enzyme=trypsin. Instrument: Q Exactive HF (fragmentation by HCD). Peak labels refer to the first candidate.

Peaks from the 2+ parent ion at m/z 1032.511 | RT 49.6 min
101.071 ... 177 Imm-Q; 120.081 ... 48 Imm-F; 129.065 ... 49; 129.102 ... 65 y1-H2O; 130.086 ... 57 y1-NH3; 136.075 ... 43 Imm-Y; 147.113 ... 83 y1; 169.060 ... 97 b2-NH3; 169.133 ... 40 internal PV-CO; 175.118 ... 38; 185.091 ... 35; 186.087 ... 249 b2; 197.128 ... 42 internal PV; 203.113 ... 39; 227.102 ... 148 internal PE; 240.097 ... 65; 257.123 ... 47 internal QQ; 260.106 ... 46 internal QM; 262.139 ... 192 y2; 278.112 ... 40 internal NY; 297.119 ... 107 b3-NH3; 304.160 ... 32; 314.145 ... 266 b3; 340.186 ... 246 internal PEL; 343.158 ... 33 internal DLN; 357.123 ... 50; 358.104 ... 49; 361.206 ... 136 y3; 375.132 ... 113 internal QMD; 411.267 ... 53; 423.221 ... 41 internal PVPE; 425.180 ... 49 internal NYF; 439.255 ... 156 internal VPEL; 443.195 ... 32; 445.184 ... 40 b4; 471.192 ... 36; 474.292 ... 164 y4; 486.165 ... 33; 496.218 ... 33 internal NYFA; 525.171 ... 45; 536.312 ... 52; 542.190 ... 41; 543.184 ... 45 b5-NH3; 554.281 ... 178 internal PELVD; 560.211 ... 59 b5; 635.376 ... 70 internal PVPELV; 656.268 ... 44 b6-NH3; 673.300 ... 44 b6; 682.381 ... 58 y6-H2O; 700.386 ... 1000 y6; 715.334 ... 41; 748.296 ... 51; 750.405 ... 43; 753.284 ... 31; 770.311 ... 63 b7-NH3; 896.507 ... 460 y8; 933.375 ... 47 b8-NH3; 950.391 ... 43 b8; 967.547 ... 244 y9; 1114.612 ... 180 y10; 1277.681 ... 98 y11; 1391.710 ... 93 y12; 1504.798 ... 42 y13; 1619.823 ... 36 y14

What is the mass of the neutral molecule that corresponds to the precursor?
Multiplying (m/z − 1.00728) by 2 gives a neutral mass of 2063.007 Da.

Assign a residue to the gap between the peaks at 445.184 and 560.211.
A difference of 115.027 is observed; it matches aspartate (D), residue mass 115.027.

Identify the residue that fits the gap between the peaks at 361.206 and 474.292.
Between the peaks lies a gap of 113.086, matching leucine or isoleucine (L/I), for which the residue mass is 113.084.

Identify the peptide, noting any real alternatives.
GQQMDLNYFAPVPELVDK (99%)

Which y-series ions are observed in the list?
y1, y2, y3, y4, y6, y8, y9, y10, y11, y12, y13 and y14.